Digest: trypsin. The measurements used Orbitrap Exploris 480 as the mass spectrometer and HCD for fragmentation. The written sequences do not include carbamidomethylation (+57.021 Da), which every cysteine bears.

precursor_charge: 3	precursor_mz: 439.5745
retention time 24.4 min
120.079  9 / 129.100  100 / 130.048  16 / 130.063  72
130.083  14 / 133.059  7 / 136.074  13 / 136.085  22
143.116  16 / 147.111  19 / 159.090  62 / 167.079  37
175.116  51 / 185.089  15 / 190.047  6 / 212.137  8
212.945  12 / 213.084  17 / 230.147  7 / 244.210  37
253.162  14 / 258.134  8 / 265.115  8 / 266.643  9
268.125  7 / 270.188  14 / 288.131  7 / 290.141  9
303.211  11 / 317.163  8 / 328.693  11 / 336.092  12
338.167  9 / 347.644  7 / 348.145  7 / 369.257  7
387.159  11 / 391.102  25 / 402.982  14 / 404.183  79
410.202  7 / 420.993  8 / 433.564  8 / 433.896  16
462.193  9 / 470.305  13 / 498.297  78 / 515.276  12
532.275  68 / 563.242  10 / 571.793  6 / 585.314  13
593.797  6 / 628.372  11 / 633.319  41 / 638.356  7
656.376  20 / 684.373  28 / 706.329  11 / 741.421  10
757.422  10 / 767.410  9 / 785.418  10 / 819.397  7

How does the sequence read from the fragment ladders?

The uncharged mass of the precursor at m/z 439.5745 (3+) is 1315.702 Da.

y series | from C-terminus | start H2O + H+ (19.018):
y1 175.116: +156.098 = R
y2 290.141: +115.025 = D
y3 404.183: +114.042 = N
y4 532.275: +128.092 = K
y5 633.319: +101.044 = T
y6 819.397: +186.078 = W
From: last y ion; to: whole peptide (MH+); difference: 497.31 = a gap (residues unknown)

b ions in order from the N-terminus, measured from a proton (1.007):
b2 270.188: +269.181 = possibly L/I + R
b3 369.257: +99.069 = V
b4 498.297: +129.040 = E
b5 684.373: +186.076 = W
b6 785.418: +101.045 = T

Sequence with mass gaps: {269.181}VEWTKNDR.

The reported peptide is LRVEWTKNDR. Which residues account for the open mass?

The gap of 269.181 is LR, calculated 269.185.
Whole peptide: calculated 1315.700 Da, measured 1315.702.

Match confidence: 99%
Fragment annotation:
imm(W)	159.090
y1	175.116
internal TK-18	212.137
internal TK	230.147
b2-17	253.162
y4^2	266.643
b2	270.188
internal WT	288.131
y2	290.141
y5^2	317.163
b3	369.257
y3-17	387.159
y3	404.183
y6^2	410.202
p-18^3	433.564
p-17^3	433.896
a4	470.305
b4	498.297
y4	532.275
b9^2	571.793
y9-17^2	593.797
y5	633.319
a5	656.376
b5	684.373
a6	757.422
b6-18	767.410
b6	785.418
y6	819.397